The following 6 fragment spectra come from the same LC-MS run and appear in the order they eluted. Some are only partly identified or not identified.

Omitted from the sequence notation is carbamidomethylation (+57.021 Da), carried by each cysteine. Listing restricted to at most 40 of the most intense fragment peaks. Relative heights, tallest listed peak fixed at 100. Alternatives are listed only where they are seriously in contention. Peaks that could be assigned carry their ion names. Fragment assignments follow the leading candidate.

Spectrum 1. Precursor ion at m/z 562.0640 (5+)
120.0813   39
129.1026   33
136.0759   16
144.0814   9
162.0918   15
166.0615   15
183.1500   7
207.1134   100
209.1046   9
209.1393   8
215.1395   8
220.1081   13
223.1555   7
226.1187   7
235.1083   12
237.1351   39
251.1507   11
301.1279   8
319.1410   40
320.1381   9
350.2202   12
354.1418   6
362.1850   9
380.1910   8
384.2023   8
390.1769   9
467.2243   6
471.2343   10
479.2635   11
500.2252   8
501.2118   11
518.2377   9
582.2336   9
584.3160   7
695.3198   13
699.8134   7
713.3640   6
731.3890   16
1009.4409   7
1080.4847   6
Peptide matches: unknown

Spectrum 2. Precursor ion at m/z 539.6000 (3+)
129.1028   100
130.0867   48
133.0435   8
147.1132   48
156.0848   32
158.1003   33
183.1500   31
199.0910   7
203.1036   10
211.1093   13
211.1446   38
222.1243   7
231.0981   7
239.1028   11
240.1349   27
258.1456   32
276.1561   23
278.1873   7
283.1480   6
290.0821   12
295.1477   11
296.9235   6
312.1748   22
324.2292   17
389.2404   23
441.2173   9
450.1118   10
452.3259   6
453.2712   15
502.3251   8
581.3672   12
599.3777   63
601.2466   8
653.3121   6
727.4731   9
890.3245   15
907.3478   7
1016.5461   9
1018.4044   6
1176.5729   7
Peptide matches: not identified

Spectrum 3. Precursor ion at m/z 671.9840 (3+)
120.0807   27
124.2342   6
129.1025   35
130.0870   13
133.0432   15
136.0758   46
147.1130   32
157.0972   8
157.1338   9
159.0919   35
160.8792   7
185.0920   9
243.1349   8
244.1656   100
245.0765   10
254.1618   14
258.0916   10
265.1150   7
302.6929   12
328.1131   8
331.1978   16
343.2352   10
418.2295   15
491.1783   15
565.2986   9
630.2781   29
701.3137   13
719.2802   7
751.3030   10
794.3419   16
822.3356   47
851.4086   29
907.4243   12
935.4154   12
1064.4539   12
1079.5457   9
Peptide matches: not identified

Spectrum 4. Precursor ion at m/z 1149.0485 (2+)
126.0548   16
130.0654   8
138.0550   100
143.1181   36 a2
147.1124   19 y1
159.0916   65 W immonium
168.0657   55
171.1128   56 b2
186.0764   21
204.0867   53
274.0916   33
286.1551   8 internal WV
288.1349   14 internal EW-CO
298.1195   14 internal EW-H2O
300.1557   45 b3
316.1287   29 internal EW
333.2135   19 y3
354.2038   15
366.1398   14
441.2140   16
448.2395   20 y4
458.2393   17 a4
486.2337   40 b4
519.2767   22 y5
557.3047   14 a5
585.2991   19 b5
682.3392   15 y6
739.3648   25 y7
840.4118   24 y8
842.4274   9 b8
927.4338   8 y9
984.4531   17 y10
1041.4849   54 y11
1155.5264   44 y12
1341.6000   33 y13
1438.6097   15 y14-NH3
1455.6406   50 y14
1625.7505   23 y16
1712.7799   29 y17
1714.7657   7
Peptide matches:
  GLEWVSGINWNGGSTGYADSVK, 0.99
Precursor error: +2.8 ppm

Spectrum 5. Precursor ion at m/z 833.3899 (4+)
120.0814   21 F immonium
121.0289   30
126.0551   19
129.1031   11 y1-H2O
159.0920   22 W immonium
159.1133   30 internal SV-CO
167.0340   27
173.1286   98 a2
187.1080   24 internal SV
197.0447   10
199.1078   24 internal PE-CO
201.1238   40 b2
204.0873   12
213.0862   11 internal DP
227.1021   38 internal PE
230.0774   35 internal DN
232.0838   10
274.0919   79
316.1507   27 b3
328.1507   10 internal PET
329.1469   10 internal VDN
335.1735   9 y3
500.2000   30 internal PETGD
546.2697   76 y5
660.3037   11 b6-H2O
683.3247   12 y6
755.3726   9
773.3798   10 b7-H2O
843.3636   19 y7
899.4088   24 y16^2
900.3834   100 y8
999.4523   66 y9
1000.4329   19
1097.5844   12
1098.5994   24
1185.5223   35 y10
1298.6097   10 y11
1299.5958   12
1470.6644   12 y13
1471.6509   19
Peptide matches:
  SLDFNTLVDNISVDPETGDLWVGCHPNGMK, 0.90
Precursor error: -0.8 ppm

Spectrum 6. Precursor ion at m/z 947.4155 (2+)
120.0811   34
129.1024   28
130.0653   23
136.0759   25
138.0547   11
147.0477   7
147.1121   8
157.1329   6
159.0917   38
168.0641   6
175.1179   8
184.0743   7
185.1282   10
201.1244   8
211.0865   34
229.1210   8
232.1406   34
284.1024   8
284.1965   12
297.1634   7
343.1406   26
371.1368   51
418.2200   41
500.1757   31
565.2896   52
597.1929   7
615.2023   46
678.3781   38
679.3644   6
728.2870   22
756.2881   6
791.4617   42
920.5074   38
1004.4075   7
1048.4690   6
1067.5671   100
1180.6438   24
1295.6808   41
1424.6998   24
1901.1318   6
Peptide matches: unassigned

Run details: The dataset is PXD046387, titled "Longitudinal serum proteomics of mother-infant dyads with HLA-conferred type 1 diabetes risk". Species sampled: Homo sapiens. Serum diluted in 8 M urea, reduced (DTT), alkylated (IAA), trypsin digested, SepPak desalted; 500 ng on EASY-nLC 1200 with 40 cm C18 column, Q Exactive HF, data-dependent top-15 HCD. Sample conditions: material: serum; clinical group: HLA-conferred type 1 diabetes risk. Digestion: trypsin. Fragmentation was carried out by HCD, with Q Exactive HF as the instrument.